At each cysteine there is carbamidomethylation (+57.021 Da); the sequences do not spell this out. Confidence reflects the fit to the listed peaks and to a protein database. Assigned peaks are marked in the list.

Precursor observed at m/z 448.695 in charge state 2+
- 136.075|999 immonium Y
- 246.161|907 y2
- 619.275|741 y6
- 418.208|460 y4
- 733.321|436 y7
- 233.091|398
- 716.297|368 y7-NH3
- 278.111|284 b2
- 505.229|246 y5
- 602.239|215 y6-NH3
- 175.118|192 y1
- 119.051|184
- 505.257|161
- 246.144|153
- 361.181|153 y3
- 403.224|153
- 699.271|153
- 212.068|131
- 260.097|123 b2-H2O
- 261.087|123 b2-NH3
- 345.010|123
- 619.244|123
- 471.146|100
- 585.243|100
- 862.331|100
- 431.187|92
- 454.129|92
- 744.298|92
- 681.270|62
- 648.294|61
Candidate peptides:
1. YNNSGDAR - 0.99
Modified residues: none | Formula: C35H53N13O15 | Calculated monoisotopic mass: 895.3784 Da | Intensity explained: 70% | Precursor neutral mass: 895.375 Da | Residues whose order the peaks leave open: none

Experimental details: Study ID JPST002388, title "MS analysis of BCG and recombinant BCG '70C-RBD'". Conditions of this sample: organism: Mycobacterium bovis BCG; medium: Sauton medium; extract: SDS-PAGE gel band, in-gel trypsin digest. The protein sample was treated with trypsin for digestion. Source instrument: TripleTOF 5600.